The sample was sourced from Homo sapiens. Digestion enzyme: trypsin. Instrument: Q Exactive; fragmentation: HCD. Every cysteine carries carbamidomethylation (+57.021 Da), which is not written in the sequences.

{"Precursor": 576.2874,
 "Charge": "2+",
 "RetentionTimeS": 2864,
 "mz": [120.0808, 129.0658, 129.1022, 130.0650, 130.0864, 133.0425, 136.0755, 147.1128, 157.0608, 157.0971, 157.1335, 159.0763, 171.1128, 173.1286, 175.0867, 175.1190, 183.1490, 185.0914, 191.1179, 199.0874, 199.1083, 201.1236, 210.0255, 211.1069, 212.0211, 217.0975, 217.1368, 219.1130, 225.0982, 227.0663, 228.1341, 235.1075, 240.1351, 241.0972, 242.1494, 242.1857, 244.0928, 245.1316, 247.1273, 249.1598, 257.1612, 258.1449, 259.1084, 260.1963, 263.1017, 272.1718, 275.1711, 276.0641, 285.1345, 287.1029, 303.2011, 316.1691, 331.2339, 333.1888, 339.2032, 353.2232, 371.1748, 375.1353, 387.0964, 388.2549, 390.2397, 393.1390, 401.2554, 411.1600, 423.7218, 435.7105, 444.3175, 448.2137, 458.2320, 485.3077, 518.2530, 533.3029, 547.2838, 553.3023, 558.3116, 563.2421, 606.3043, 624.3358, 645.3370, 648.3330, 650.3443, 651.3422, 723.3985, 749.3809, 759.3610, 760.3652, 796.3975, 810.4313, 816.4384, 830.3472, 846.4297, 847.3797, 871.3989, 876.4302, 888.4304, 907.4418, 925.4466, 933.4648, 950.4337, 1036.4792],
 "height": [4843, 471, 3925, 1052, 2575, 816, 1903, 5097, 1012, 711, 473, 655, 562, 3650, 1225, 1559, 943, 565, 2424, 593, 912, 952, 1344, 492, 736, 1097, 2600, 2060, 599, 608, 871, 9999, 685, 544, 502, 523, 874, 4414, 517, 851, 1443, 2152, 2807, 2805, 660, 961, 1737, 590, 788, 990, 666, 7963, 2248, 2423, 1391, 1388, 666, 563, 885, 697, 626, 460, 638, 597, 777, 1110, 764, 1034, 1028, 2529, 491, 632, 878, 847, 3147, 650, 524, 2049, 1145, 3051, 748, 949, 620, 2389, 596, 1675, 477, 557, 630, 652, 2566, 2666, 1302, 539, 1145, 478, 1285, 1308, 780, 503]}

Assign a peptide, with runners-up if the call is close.
  AFSPTTVN[Deamidated]TGR | 99%

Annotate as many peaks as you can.
175.12 is y1, 333.19 is y3, 448.21 is y4, 547.28 is y5, 648.33 is y6, 749.38 is y7, 846.43 is y8, 423.72 is y8 2+, 933.46 is y9, 219.11 is b2, 458.23 is y9-H2O 2+, 191.12 is a2, 120.08 is imm F